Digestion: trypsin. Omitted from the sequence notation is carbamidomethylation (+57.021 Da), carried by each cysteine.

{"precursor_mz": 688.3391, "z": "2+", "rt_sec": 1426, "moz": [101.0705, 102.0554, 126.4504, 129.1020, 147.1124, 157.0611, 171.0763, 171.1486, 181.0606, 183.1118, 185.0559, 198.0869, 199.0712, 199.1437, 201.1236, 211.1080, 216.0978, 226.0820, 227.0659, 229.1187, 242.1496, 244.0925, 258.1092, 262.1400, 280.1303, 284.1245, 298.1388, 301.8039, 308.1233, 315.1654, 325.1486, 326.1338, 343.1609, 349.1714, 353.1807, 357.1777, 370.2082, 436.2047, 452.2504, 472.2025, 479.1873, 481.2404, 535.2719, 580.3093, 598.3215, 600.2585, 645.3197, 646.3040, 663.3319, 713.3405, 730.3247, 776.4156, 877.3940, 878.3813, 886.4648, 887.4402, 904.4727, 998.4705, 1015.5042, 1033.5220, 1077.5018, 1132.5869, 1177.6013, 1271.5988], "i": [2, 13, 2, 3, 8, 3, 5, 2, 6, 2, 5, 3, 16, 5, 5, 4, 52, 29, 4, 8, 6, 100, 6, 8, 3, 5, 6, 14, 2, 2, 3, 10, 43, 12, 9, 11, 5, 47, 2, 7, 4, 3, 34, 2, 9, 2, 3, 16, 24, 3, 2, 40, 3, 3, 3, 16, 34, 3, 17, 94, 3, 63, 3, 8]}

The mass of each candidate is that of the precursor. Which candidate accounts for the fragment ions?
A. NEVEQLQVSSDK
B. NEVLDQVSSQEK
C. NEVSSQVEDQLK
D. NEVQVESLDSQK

The answer is A, NEVEQLQVSSDK. Matches among the b and y ions: 15 for A, 5 for B, 5 for C and 5 for D.

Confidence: 0.99
Peaks accounted for: 147.11 y1+, 262.14 y2+, 349.17 y3+, 436.20 y4+, 535.27 y5+, 663.33 y6+, 776.42 y7+, 904.47 y8+, 1033.52 y9+, 1132.59 y10+, 244.09 b2+, 343.16 b3+, 472.20 b4+, 600.26 b5+, 713.34 b6+, 129.10 y1-H2O+, 645.32 y6-H2O+, 646.30 y6-NH3+, 886.46 y8-H2O+, 887.44 y8-NH3+, 1015.50 y9-H2O+, 226.08 b2-H2O+, 227.07 b2-NH3+, 325.15 b3-H2O+, 326.13 b3-NH3+, 216.10 a2+, 315.17 a3+, 201.12 internal EV-CO, 211.11 internal EV-H2O, 229.12 internal EV, 242.15 internal QL, 258.11 internal EQ, 357.18 internal VEQ, 370.21 internal QLQ, 101.07 immonium Q, 102.06 immonium E